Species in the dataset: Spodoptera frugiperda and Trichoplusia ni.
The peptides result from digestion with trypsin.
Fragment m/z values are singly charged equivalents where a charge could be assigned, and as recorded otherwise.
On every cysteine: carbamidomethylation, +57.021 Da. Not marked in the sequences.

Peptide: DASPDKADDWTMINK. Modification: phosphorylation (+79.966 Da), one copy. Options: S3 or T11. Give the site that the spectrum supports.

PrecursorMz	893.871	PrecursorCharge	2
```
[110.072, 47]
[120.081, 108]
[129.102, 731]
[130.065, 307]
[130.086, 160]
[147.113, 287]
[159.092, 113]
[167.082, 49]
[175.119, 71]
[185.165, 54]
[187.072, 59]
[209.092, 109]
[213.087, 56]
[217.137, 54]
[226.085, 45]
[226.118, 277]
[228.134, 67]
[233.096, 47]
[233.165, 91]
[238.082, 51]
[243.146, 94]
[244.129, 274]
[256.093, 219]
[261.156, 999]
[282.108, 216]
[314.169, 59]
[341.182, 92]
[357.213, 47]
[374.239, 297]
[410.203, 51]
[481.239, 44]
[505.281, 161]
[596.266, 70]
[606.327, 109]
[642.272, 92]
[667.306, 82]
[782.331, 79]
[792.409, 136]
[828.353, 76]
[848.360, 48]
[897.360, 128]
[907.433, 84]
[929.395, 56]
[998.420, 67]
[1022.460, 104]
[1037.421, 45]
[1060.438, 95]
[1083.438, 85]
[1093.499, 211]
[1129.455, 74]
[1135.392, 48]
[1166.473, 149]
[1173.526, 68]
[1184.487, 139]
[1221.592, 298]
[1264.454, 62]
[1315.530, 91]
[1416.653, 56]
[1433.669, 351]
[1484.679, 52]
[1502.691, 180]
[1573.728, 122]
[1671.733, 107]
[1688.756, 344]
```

Localized to S3: DAS(ph)PDKADDWTMINK. Fits S3, not T11: y9 at 1093.499, y10 at 1221.592 and y12 at 1433.669.

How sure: almost certain, 99%
What each peak is:
| m/z | ion |
|---|---|
| 129.10 | y1-18 |
| 130.09 | y1-17 |
| 147.11 | y1 |
| 159.09 | imm W |
| 187.07 | b2 |
| 213.09 | int. PD |
| 228.13 | int. IN |
| 233.10 | int. TM |
| 243.15 | y2-18 |
| 244.13 | y2-17 |
| 256.09 | b3-98 |
| 261.16 | y2 |
| 341.18 | int. PDK |
| 357.21 | y3-17 |
| 374.24 | y3 |
| 505.28 | y4 |
| 596.27 | b6-98 |
| 606.33 | y5 |
| 642.27 | int. PDKADD |
| 667.31 | b7-98 |
| 782.33 | b8-98 |
| 792.41 | y6 |
| 897.36 | b9-98 |
| 907.43 | y7 |
| 1022.46 | y8 |
| 1083.44 | b10-98 |
| 1093.50 | y9 |
| 1184.49 | b11-98 |
| 1221.59 | y10 |
| 1264.45 | b11-18 |
| 1315.53 | b12-98 |
| 1416.65 | y12-17 |
| 1433.67 | y12 |
| 1502.69 | y13-98 |
| 1573.73 | y14-98 |